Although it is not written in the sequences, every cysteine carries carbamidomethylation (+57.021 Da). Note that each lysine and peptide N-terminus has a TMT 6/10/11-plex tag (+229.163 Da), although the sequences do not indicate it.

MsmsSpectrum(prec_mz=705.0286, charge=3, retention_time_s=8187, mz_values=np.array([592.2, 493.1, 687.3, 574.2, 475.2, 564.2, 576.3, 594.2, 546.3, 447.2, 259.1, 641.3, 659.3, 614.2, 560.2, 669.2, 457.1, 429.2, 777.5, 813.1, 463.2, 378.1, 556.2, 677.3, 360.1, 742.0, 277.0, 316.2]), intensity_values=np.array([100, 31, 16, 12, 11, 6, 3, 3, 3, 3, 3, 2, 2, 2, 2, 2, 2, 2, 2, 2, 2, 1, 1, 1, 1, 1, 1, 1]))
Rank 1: LADPTGEDQALAAAAAEGGR [possible]
Fragment assignments: {"y13-H2O(2+) or y13-NH3(2+)": 592.2}

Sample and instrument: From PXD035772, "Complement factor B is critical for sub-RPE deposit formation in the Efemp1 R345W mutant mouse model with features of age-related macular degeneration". Organism: Mus musculus. Proteolytic enzyme: trypsin. Spectra from Orbitrap Fusion Lumos, fragmentation method CID. Fragment m/z values are accurate only to about 0.5.